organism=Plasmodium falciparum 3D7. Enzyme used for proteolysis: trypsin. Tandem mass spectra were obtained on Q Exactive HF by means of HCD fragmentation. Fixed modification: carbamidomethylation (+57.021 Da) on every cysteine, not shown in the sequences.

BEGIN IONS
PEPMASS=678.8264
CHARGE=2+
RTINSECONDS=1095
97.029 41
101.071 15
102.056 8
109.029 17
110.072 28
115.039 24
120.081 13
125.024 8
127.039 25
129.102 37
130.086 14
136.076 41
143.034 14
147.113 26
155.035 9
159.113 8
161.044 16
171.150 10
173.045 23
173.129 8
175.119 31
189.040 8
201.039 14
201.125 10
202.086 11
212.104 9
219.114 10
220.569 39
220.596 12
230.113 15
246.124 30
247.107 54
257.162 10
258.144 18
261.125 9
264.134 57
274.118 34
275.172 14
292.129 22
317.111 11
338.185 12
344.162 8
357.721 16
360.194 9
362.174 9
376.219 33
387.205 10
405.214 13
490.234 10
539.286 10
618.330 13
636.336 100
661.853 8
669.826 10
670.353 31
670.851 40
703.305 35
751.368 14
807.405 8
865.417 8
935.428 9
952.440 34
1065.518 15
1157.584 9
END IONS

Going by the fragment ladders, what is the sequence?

The 2+ precursor at m/z 678.8264 corresponds to a neutral mass of 1355.638 Da.

Here is the y series, read from the C-terminus and starting from water plus a proton (19.018):
y1 147.113: +128.095 = K
y2 275.172: +128.059 = Q
y3 376.219: +101.047 = T
y4 539.286: +163.067 = Y
y5 636.336: +97.050 = P
y6 751.368: +115.032 = D
y7 865.417: +114.049 = N
y8 952.440: +87.023 = S
y9 1065.518: +113.078 = L/I
What remains between the final y ion and the whole peptide (MH+)? 291.13 = perhaps Q + Y (order unknown)

b ladder, read from the N-terminal end, beginning with a proton (1.007):
b2 292.129: +291.122 = perhaps Q + Y (order unknown)
b3 405.214: +113.085 = L/I

That gives <291.122>LSNDPYTQK; these steps do not settle the rest. Leu and Ile weigh the same, so both are written L.

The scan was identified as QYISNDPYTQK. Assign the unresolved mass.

QY weighs 291.122, for the gap of 291.122.
Total: 1355.636 Da calculated, 1355.638 Da from the precursor.

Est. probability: 99%
Fragment annotation: 101.071 (a1+), 129.102 (y1-H2O+), 130.086 (y1-NH3+), 136.076 (imm. Y), 147.113 (y1+), 173.129 (IS-CO internal), 201.125 (IS internal), 212.104 (TQ-H2O internal), 230.113 (TQ internal), 257.162 (y2-H2O+), 258.144 (y2-NH3+), 261.125 (PY internal), 264.134 (a2+), 274.118 (b2-H2O+), 275.172 (y2+), 292.129 (b2+), 317.111 (SND internal), 344.162 (PYT-H2O internal), 362.174 (PYT internal), 376.219 (y3+), 387.205 (b3-H2O+), 405.214 (b3+), 539.286 (y4+), 618.330 (y5-H2O+), 636.336 (y5+), 669.826 (precursor-H2O++), 703.305 (b6-H2O+), 751.368 (y6+), 865.417 (y7+), 952.440 (y8+), 1065.518 (y9+)